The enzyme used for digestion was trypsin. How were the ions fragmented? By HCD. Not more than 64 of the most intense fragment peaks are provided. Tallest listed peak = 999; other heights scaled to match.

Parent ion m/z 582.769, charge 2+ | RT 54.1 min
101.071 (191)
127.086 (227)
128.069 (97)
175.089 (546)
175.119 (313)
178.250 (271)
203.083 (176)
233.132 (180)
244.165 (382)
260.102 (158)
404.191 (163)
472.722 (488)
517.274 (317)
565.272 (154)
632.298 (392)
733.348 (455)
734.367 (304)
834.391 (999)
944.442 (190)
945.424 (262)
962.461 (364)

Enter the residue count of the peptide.
10 residues long.

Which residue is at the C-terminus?
That is arginine (R).

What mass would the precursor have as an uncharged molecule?
Using (m/z − 1.00728) × 2, the mass is 1163.523 Da.

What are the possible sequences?
AMQTTDLNDR - very high, 99%

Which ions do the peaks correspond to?
101.071  imm Q
175.089  a2
175.119  y1
203.083  b2
404.191  y3
472.722  y8-H2O++
517.274  y4
632.298  y5
733.348  y6
834.391  y7
944.442  y8-H2O
945.424  y8-NH3
962.461  y8

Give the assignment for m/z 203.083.
You are looking at b2 at m/z 203.083, which corresponds to the first 2 residues (AM), charge 1+.

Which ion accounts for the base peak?
Ion y7 is the peak at m/z 834.391: the last 7 residues (TTDLNDR), charge 1+.

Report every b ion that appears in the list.
b2.

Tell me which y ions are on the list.
y1, y3, y4, y5, y6, y7 and y8.